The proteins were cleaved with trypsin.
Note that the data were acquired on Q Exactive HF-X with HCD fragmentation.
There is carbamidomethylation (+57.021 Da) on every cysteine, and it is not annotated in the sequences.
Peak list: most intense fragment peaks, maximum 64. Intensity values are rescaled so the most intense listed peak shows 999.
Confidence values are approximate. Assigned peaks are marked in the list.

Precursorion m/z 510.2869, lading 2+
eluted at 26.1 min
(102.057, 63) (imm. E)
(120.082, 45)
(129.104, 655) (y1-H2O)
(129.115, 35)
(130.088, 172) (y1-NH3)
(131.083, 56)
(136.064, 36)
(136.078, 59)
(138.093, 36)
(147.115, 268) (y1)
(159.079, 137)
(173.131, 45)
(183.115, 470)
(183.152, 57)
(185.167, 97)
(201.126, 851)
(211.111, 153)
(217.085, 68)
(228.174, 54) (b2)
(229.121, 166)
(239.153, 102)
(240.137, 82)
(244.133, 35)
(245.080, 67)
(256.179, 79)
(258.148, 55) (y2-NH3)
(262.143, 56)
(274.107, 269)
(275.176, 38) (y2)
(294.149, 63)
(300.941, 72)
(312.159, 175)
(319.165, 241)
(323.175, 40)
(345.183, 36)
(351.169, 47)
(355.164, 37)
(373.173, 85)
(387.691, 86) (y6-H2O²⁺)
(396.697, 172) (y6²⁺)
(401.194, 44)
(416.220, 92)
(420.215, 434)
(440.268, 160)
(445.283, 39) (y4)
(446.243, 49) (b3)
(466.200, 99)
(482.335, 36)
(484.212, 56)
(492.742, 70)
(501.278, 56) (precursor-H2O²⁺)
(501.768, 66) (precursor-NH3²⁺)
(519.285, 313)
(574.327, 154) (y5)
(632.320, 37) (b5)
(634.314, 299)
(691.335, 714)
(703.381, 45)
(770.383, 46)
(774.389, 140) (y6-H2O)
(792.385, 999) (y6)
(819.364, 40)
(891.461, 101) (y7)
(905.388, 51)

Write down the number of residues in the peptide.
It has 8 residues.

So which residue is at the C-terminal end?
Residue: lysine (K).

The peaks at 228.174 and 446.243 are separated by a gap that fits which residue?
The residue matching the gap of 218.069 is tryptophan (W) with dioxidation, residue mass 218.069.

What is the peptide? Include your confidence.
#1 KVW[Dioxidation]EGIQK - 90%

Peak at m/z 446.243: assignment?
Identity of m/z 446.243: b3 - the first 3 residues (KVW), charge 1+.

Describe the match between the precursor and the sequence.
Error in ppm: +14.2 (calculated m/z 510.2796).